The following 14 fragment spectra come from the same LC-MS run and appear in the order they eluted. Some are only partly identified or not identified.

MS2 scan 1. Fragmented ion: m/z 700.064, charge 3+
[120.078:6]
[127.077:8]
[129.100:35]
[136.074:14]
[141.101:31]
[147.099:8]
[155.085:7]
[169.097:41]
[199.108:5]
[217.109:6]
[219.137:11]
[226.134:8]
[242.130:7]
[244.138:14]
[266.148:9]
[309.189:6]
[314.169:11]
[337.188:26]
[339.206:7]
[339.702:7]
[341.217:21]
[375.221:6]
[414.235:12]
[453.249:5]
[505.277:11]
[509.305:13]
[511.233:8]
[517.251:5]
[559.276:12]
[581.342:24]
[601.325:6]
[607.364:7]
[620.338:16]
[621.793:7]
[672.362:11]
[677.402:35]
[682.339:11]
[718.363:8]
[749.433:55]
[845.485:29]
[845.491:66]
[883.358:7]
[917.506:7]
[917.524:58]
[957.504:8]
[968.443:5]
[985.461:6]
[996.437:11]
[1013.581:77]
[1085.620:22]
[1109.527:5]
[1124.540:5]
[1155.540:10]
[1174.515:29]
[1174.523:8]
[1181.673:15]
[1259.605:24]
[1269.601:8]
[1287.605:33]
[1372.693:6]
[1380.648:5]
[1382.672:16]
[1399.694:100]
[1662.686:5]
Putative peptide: KPAAAAAPAPAPAPAPAPAPAPPK [0.90]
Fragment assignments:
  266.148 internal PAP
  337.188 internal APAP
  339.206 y7²⁺
  339.702 b8²⁺
  341.217 y3
  375.221 b9²⁺
  453.249 internal PAAAAA
  505.277 internal PAPAPA
  509.305 y5
  581.342 b7
  677.402 y7
  749.433 b9
  845.485 y9
  917.524 b11
  1013.581 y11
  1085.620 b13
  1181.673 y13

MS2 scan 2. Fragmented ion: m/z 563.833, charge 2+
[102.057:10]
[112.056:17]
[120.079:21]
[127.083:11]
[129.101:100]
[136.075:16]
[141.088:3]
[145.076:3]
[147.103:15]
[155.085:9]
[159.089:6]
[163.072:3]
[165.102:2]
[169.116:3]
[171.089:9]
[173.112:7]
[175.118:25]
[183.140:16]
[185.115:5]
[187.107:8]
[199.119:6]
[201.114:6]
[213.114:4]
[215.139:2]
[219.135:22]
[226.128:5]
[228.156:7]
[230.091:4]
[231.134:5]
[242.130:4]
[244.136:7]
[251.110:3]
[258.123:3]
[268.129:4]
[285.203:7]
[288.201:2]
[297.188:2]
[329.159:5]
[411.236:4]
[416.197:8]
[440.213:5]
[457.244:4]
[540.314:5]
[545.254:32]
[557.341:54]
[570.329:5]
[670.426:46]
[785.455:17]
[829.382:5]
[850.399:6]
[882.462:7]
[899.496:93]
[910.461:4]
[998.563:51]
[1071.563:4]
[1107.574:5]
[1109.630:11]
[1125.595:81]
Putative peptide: KVNDLPTAIR [0.99]
Fragment assignments:
  175.118 y1
  288.201 y2
  411.236 b8-H2O²⁺
  440.213 b4-NH3
  457.244 b4
  540.314 y5-NH3
  557.341 y5
  570.329 b5
  670.426 y6
  785.455 y7
  882.462 y8-NH3
  899.496 y8
  998.563 y9

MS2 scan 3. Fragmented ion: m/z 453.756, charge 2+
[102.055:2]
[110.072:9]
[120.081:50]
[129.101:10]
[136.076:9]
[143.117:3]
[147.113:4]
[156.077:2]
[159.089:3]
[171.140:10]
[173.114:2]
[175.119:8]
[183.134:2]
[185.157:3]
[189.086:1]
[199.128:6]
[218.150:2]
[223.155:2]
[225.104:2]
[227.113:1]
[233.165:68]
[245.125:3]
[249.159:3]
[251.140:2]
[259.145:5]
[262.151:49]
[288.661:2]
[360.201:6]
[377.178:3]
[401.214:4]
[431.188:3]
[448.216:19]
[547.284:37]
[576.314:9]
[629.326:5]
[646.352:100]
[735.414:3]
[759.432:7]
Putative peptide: FIVVADSR [0.99]
Fragment assignments:
  120.081 F immonium
  175.119 y1
  233.165 a2
  245.125 y2-NH3
  262.151 y2
  377.178 y3
  431.188 y4-NH3
  448.216 y4
  547.284 y5
  629.326 y6-NH3
  646.352 y6
  759.432 y7

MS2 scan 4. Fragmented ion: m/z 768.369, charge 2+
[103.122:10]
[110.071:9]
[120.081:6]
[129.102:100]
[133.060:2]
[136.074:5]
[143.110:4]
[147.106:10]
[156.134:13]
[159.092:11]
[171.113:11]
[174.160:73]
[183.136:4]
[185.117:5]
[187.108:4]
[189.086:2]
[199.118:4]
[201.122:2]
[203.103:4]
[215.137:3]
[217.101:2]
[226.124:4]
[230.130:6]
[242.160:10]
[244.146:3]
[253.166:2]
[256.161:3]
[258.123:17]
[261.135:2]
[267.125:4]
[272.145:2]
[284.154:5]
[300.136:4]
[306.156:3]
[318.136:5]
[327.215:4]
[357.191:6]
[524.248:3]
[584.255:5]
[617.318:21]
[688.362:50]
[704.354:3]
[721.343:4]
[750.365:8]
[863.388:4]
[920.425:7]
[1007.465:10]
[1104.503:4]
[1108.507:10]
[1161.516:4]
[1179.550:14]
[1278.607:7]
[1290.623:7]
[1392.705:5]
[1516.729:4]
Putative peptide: WAVATSGTFEMAHK [0.90]
Fragment assignments:
  110.071 H immonium
  120.081 F immonium
  129.102 y1-H2O
  159.092 W immonium
  230.130 a2
  258.123 b2
  357.191 b3
  920.425 y8
  1007.465 y9
  1108.507 y10
  1179.550 y11
  1278.607 y12

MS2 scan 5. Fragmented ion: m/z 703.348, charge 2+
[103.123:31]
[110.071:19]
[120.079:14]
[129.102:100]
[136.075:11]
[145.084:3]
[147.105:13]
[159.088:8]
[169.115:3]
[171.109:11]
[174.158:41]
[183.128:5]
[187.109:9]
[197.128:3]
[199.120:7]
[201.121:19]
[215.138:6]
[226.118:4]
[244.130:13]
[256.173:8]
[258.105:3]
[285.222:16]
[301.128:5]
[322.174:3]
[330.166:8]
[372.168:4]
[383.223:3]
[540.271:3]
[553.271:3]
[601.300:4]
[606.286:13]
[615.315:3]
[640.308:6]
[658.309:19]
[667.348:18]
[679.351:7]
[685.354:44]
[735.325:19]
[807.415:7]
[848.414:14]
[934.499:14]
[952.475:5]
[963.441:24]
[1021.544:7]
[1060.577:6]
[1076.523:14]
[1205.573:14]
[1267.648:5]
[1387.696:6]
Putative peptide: SIELDIESGSEAR [0.90]
Fragment assignments:
  201.121 b2
  330.166 b3
  540.271 b5-H2O
  606.286 y6
  735.325 y7
  848.414 y8
  963.441 y9
  1076.523 y10
  1205.573 y11

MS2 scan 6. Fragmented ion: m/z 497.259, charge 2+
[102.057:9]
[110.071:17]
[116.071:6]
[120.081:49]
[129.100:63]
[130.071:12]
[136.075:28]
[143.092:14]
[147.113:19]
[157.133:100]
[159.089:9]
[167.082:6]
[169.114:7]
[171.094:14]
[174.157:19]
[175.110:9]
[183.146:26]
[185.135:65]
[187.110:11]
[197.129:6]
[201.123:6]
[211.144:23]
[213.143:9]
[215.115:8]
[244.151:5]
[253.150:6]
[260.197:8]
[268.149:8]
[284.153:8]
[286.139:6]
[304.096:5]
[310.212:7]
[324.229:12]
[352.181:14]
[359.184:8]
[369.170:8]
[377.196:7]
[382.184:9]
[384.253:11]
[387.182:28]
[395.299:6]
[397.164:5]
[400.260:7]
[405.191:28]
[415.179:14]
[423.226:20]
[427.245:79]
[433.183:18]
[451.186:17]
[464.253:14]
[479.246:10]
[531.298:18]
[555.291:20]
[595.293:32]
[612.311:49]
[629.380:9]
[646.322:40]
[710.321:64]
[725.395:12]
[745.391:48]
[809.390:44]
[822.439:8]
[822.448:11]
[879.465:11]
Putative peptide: ALVDMGM(ox)LK [0.90]
Fragment assignments:
  147.113 y1
  157.133 a2
  260.197 y2
  304.096 internal DMG
  464.253 y4
  531.298 y5-CH4SO
  595.293 y5
  646.322 y6-CH4SO
  710.321 y6
  745.391 y7-CH4SO
  809.390 y7

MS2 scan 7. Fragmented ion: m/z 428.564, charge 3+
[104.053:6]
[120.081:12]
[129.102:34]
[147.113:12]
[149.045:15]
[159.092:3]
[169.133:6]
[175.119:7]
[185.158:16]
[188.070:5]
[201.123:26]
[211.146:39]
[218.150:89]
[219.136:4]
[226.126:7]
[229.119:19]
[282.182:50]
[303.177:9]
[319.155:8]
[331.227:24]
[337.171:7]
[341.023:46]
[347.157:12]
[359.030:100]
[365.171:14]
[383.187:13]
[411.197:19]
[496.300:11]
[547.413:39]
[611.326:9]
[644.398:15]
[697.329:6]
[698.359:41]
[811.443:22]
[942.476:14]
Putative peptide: IDIMISDALHR [0.99]
Fragment assignments:
  104.053 M immonium
  175.119 y1
  201.123 a2
  229.119 b2
  496.300 y4
  611.326 y5
  698.359 y6
  811.443 y7
  942.476 y8

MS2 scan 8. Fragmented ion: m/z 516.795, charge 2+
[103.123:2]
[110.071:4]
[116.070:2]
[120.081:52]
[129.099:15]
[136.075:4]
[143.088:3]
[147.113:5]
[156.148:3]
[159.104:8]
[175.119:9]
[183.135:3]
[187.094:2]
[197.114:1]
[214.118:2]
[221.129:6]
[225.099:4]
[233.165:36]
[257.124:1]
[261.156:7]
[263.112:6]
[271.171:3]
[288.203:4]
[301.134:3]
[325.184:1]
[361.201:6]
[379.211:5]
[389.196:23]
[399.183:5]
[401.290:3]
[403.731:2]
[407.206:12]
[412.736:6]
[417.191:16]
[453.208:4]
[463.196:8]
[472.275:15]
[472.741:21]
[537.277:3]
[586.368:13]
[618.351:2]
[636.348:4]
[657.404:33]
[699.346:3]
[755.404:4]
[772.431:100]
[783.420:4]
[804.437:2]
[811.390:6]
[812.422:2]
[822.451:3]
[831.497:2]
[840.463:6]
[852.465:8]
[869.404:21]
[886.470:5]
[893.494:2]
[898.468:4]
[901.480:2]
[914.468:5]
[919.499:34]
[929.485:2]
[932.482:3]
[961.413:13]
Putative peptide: LFDANAILR [0.99]
Fragment assignments:
  120.081 F immonium
  175.119 y1
  233.165 a2
  257.124 internal ANA
  288.203 y2
  401.290 y3
  586.368 y5
  657.404 y6
  755.404 y7-NH3
  772.431 y7
  840.463 b8-H2O
  901.480 y8-H2O
  919.499 y8

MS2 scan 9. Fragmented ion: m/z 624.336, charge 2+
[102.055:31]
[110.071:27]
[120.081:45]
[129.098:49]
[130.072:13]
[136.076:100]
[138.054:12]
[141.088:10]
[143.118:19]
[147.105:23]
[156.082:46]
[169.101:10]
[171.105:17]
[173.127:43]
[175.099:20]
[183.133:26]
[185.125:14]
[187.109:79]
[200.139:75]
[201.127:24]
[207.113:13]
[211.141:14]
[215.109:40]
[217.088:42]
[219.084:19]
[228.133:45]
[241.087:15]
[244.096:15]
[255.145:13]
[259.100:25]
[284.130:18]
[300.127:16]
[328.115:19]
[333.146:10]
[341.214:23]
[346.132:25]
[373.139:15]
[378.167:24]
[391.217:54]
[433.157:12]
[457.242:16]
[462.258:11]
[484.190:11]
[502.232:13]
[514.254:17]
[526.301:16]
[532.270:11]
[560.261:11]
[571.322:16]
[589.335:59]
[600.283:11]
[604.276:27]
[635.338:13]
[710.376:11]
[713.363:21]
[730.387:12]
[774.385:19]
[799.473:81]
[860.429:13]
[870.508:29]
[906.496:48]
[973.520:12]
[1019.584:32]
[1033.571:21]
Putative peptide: DVYAPLPTPFK [0.75]
Fragment assignments:
  120.081 F immonium
  136.076 Y immonium
  187.109 a2
  378.167 b3
  571.322 y5-H2O
  589.335 y5
  799.473 y7
  870.508 y8
  1033.571 y9

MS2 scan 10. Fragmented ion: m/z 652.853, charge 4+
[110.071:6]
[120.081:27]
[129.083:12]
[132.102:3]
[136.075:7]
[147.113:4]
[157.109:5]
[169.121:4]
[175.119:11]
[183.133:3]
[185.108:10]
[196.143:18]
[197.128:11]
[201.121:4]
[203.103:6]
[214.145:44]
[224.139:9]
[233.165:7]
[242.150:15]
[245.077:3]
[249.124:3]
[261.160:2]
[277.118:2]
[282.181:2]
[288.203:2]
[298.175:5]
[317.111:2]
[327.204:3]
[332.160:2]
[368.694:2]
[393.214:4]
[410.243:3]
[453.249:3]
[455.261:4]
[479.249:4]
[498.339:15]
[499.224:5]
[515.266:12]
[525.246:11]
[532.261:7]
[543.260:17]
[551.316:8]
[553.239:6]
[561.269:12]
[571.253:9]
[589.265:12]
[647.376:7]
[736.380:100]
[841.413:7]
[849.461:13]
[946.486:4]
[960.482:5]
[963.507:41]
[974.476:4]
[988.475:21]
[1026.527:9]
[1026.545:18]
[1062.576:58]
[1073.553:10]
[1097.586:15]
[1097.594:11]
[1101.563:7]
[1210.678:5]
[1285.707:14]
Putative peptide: FLDERPTEIPSILAGGYNHPLLR [0.90]
Fragment assignments:
  110.071 H immonium
  120.081 F immonium
  136.075 Y immonium
  157.109 y1-H2O
  175.119 y1
  233.165 a2
  242.150 internal LAG
  261.160 b2
  288.203 y2
  298.175 internal IPS
  498.339 y4
  960.482 a8
  988.475 b8
  1026.545 y9
  1097.586 y10
  1101.563 b9
  1210.678 y11

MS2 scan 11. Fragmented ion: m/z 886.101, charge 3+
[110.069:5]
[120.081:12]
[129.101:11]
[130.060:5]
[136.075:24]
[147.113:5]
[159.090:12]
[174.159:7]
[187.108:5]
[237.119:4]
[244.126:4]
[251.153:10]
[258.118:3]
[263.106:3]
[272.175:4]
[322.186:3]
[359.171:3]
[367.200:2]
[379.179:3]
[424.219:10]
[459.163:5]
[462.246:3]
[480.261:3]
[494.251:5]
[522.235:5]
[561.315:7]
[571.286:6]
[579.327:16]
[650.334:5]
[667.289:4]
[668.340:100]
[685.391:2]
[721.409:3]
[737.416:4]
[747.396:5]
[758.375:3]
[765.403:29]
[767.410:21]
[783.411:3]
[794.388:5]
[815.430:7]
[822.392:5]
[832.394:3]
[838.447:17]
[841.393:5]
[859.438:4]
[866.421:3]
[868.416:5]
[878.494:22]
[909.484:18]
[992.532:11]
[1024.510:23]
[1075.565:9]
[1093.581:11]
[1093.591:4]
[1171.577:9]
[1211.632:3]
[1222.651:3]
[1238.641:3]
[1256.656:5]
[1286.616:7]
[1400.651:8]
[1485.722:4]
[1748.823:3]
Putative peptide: LHAGTVWINTYNDFDAAVPFGGYK [0.99]
Fragment assignments:
  110.069 H immonium
  120.081 F immonium
  129.101 y1-H2O
  136.075 Y immonium
  147.113 y1
  159.090 W immonium
  251.153 b2
  322.186 b3
  359.171 internal PFGG
  367.200 y3
  424.219 y4
  462.246 b5-H2O
  480.261 b5
  522.235 internal PFGGY
  561.315 b6-H2O
  571.286 y5
  579.327 b6
  668.340 y6
  747.396 b7-H2O
  765.403 b7
  767.410 y7
  838.447 y8
  878.494 b8
  909.484 y9
  992.532 b9
  1024.510 y10
  1075.565 b10-H2O
  1093.581 b10
  1171.577 y11
  1238.641 b11-H2O
  1256.656 b11
  1286.616 y12
  1400.651 y13
  1485.722 b13

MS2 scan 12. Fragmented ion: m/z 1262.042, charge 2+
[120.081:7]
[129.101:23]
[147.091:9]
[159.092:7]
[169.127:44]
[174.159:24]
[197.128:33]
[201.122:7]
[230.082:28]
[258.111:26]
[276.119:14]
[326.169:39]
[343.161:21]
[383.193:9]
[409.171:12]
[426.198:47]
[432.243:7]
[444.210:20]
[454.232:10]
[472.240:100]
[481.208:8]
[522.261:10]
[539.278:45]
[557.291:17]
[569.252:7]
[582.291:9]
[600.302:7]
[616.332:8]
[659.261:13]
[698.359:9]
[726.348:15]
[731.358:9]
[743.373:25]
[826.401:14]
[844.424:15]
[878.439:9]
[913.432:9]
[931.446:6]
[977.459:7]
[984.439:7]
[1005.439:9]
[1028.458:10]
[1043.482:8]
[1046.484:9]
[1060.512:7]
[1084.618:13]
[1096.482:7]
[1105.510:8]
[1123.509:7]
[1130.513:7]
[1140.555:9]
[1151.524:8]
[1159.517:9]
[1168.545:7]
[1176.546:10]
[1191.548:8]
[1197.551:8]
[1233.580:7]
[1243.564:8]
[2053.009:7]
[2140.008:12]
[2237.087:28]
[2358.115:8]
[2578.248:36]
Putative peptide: DNLTLWTSDMSETGQEDQPVEGA [0.99]
Fragment assignments:
  159.092 W immonium
  197.128 internal PV
  258.111 y3-H2O
  276.119 y3
  326.169 internal PVE
  343.161 b3
  383.193 internal PVEG
  426.198 b4-H2O
  444.210 b4
  454.232 y5-H2O
  472.240 y5
  539.278 b5-H2O
  557.291 b5
  582.291 y6-H2O
  600.302 y6
  726.348 b6-NH3
  743.373 b6
  826.401 b7-H2O
  844.424 b7
  913.432 b8-H2O
  931.446 b8
  1028.458 b9-H2O
  1046.484 b9
  1130.513 y11
  1159.517 b10-H2O

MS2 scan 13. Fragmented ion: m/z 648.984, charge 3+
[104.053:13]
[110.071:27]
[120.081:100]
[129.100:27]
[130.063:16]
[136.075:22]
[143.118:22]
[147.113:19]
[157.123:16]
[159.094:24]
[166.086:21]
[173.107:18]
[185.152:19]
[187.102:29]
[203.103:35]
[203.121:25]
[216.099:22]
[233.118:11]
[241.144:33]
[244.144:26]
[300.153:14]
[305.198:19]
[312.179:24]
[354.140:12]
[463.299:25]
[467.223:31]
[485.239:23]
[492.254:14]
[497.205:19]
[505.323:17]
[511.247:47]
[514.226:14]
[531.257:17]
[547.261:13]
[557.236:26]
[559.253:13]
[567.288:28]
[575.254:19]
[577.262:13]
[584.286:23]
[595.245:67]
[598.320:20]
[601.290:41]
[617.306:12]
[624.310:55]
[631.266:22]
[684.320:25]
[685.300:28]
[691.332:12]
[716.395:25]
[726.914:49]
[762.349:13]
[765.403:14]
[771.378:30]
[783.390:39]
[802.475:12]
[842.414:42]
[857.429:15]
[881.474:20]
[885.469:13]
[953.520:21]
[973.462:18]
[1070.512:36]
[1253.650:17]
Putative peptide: VMTMGELLPMAFGPSHLN [0.90]
Fragment assignments:
  104.053 M immonium
  110.071 H immonium
  120.081 F immonium
  203.121 a2
  300.153 internal GEL
  567.288 y5
  624.310 y6
  762.349 b7
  771.378 y7
  842.414 y8
  857.429 b8-H2O
  973.462 y9
  1070.512 y10

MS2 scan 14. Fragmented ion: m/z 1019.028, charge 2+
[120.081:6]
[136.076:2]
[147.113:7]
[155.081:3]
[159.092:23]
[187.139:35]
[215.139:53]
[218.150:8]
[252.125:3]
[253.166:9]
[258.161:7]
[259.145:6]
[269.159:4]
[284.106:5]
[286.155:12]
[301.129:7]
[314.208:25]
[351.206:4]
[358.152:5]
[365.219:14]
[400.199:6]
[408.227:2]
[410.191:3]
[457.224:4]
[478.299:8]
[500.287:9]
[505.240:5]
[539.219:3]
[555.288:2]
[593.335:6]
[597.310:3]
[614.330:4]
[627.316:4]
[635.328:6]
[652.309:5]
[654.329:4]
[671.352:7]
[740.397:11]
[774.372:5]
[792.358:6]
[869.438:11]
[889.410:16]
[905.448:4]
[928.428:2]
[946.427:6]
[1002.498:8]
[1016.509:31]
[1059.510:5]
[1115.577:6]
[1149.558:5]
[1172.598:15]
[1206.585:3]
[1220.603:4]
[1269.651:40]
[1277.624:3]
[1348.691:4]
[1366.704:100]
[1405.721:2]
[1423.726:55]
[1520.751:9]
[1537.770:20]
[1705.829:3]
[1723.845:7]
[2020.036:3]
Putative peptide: TIVWNGPPGVFEFDIFAK [0.99]
Fragment assignments:
  120.081 F immonium
  147.113 y1
  155.081 internal GP
  159.092 W immonium
  215.139 b2
  218.150 y2
  258.161 internal VW-CO
  286.155 internal VW
  301.129 internal WN
  314.208 b3
  358.152 internal WNG
  365.219 y3
  400.199 internal VWN
  478.299 y4
  500.287 b4
  593.335 y5
  614.330 b5
  627.316 internal PPGVFE
  635.328 y11²⁺
  654.329 b6-NH3
  671.352 b6
  740.397 y6
  869.438 y7
  905.448 b9-NH3
  1016.509 y8
  1115.577 y9
  1172.598 y10
  1269.651 y11
  1348.691 y12-H2O
  1366.704 y12
  1405.721 y13-H2O
  1423.726 y13
  1520.751 y14-NH3
  1537.770 y14
  1705.829 y15-H2O
  1723.845 y15

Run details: Digestion was done with trypsin.